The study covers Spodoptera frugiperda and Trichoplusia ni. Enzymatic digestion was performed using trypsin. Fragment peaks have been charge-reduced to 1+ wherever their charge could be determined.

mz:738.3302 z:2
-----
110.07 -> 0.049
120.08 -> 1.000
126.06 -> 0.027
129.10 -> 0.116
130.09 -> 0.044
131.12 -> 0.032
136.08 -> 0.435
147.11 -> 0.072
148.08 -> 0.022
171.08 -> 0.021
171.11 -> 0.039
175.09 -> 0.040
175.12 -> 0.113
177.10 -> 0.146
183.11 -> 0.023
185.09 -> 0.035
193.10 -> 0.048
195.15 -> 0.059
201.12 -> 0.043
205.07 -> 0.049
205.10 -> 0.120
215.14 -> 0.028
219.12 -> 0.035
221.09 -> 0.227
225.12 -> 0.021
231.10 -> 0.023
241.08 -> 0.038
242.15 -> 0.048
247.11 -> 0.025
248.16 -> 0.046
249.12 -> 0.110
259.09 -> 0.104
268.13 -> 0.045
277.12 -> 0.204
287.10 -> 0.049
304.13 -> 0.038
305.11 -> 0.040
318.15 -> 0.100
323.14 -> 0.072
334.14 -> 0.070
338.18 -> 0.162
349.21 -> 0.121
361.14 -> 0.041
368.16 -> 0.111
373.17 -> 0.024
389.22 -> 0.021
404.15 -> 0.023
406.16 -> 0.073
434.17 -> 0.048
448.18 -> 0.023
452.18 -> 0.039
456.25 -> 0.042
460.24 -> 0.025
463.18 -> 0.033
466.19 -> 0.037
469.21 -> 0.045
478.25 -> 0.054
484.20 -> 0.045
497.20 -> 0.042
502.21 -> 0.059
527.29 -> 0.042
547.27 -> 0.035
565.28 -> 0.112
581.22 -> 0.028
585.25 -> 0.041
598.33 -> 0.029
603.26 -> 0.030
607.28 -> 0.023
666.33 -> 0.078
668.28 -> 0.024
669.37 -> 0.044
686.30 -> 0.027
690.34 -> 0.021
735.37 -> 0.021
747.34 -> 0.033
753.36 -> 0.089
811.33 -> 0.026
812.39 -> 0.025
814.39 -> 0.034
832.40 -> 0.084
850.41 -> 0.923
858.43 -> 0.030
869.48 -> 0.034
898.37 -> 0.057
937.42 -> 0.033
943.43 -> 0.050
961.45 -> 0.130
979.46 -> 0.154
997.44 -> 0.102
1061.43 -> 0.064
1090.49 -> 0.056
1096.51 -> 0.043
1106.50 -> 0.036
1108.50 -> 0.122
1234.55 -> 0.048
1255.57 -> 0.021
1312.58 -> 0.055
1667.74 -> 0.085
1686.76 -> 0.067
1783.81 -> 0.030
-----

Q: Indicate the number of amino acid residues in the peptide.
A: Number of residues: 13.

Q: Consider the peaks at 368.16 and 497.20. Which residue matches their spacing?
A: It works out to 129.04, which fits glutamate (E) (residue mass 129.04).

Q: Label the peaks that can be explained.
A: y1 +K 147.11, y2 +T 248.16, y3 +T 349.21, y4 +E 478.25, y5 +S 565.28, y6 +T 666.33, y7 +S 753.36, y8 +P 850.41, y9 +E 979.46, y10 +E 1108.50, y11 +F 1255.57, y12 +G 1312.58, b2 +YG 221.09, b3 +F 368.16, b4 +E 497.20, y1-H2O 129.10, y1-NH3 130.09, y4-H2O 460.24, y8-H2O 832.40, y9-H2O 961.45, y10-H2O 1090.49, a2 193.10, a4 469.21, internal GF-CO 177.10, internal PS 185.09, internal GF 205.10, internal ET 231.10, internal EE-H2O 241.08, internal FE-CO 249.12, internal EE 259.09, internal FE 277.12, internal GFE 334.14, internal PSTS 373.17, internal FEE 406.16, internal GFEE 463.18, internal PSTSE 502.21, internal PSTSET 603.26, Imm-F 120.08, Imm-Y 136.08

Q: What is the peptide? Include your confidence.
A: YGFEEPSTSETTK (prob. 0.99)